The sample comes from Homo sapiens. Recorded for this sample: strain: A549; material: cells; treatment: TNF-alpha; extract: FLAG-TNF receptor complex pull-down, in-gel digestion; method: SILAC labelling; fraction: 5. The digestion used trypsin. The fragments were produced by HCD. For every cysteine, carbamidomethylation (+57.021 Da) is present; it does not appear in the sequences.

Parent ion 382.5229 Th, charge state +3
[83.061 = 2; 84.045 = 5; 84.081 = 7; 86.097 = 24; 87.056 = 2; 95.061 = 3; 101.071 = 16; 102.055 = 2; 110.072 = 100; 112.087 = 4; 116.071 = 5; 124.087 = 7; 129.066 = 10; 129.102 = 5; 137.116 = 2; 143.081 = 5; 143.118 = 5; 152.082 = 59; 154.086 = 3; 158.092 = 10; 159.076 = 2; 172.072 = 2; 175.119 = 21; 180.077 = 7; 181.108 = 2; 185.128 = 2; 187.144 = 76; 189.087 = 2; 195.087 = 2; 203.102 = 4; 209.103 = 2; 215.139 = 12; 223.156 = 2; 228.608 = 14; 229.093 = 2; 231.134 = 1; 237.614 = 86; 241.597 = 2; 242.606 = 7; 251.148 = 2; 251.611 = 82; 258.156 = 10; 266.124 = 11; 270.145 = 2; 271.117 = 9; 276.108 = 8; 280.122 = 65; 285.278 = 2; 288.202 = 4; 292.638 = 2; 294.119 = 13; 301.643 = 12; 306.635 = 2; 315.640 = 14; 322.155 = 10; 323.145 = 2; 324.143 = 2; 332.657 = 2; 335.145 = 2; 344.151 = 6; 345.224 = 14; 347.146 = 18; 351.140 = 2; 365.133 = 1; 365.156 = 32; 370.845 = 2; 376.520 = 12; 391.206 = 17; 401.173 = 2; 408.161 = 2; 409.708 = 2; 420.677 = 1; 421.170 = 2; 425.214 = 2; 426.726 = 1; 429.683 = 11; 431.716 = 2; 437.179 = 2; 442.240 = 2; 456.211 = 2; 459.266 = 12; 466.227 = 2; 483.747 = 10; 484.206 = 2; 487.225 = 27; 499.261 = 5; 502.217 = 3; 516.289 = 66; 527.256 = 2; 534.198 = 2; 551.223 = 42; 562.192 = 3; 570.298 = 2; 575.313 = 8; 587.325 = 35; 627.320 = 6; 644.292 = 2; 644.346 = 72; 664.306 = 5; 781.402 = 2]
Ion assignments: Imm-L/I at 86.097 | Imm-N at 87.056 | GA-CO internal at 101.071 | Imm-H at 110.072 | Imm-R-NH3 at 112.087 | GA internal at 129.066 | a1 at 152.082 | y1-NH3 at 158.092 | GN internal at 172.072 | y1 at 175.119 | b1 at 180.077 | AH-CO internal at 181.108 | HG internal at 195.087 | AH internal at 209.103 | GNG internal at 229.093 | b4-H2O 2+ at 242.606 | b4 2+ at 251.611 | a2 at 266.124 | b5-H2O 2+ at 271.117 | b2-H2O at 276.108 | b5 2+ at 280.122 | y2 at 288.202 | b2 at 294.119 | b6-H2O 2+ at 306.635 | b6 2+ at 315.640 | NAH internal at 323.145 | b7-H2O 2+ at 335.145 | b7 2+ at 344.151 | y3 at 345.224 | b3-H2O at 347.146 | b3 at 365.156 | prec-H2O 3+ at 376.520 | y8 2+ at 391.206 | b8 2+ at 401.173 | b9-H2O 2+ at 420.677 | b9-NH3 2+ at 421.170 | y9 2+ at 426.726 | b9 2+ at 429.683 | y4-NH3 at 442.240 | y4 at 459.266 | y10 2+ at 483.747 | b4-H2O at 484.206 | y5-NH3 at 499.261 | b4 at 502.217 | y5 at 516.289 | y6-NH3 at 570.298 | y6 at 587.325 | y7-NH3 at 627.320 | y7 at 644.346 | y8 at 781.402
Possible peptides: {"(+42.01)-HNAHGAGNGLR": "very high, 99%"}
Mods: acetylation on the N-terminus | Residues the ladder does not order: none